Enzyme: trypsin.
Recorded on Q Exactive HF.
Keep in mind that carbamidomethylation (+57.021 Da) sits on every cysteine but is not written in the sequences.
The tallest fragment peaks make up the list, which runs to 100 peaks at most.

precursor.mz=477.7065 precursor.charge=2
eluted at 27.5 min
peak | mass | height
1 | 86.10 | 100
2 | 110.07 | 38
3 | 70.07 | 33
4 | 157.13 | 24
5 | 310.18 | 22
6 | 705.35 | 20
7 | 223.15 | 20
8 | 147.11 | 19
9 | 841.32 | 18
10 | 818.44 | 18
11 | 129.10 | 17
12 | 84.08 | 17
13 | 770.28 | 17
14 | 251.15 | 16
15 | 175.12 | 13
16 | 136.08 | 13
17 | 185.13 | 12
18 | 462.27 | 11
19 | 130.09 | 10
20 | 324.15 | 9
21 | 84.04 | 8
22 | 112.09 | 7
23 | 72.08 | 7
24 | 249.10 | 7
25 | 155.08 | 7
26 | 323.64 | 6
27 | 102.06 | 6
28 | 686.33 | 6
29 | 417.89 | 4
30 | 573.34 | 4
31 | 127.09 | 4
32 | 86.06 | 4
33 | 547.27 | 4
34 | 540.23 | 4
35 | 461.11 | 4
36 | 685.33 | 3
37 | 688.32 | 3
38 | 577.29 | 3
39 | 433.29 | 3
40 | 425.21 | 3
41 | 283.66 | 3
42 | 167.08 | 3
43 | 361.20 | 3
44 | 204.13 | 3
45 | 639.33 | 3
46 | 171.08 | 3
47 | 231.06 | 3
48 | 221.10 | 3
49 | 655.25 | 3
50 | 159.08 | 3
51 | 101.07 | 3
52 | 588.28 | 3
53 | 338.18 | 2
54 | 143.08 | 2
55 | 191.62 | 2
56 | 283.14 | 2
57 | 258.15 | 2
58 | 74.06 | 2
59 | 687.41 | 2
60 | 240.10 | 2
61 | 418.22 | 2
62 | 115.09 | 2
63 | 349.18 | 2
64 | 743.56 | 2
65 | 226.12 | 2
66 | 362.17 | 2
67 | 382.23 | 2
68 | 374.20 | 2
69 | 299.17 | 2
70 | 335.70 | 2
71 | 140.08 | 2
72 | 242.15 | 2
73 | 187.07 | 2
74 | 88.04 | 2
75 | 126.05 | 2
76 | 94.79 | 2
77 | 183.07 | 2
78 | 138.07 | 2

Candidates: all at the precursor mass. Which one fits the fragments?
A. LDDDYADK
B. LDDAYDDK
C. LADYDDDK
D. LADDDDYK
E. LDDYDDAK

D

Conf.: 99%
Assigned peaks: 147.11: y_1 +K | 310.18: y_2 +Y | 425.21: y_3 +D | 540.23: y_4 +D | 655.25: y_5 +D | 770.28: y_6 +D | 841.32: y_7 +A | 185.13: b_2 +LA | 129.10: y_1-H2O | 130.09: y_1-NH3 | 157.13: a_2 | 461.11: internal DDDD | 84.08: K-NH3 immonium | 86.10: L/I immonium | 88.04: D immonium | 136.08: Y immonium